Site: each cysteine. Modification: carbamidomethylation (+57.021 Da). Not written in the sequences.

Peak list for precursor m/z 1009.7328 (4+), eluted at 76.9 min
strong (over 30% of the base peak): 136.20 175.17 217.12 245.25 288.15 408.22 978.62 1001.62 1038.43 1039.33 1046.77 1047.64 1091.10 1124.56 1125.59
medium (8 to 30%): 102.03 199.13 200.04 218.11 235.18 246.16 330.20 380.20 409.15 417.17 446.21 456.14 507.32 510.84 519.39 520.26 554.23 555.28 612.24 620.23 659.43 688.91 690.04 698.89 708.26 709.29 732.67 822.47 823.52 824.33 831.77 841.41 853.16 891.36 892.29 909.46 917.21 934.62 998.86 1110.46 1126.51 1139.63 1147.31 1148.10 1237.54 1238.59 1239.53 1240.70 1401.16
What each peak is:
m/z 175.17: y1 +R
m/z 288.15: y2 +L
m/z 417.17: y3 +E
m/z 554.23: y4 +H
m/z 841.41: y7 +TN[Deamidated]A
m/z 1125.59: y10 +GNL
m/z 688.91: y12 2+ +HN
m/z 1046.77: y19 2+
m/z 1147.31: y21 2+ +NS
m/z 217.12: b4 2+
m/z 822.47: b9
m/z 909.46: b10 +S
m/z 1038.43: b11 +E
m/z 1237.54: b13 +AQ
m/z 891.36: b10-H2O
m/z 136.20: Imm-Y
m/z 823.52: b9 M+1
m/z 1039.33: b11 M+1
m/z 1126.51: y10 M+1
Candidate: YPTAGSSSASEAQPFYVNSPYGITLAHNGNLTN[Deamidated]AHELR (confidence 0.50); or YPTAGSSSASEAQPFYVNSPYGITLAHN[Deamidated]GNLTNAHELR (confidence 0.30); or something unlisted (confidence 0.20)
These differ only in where the modification sits.

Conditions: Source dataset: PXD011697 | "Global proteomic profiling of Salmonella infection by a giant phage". Sample organism: Salmonella phage SPN3US. The protease here was trypsin. The experiment used Orbitrap Fusion Lumos as its mass spectrometer. Fragment m/z values are accurate only to about 0.5.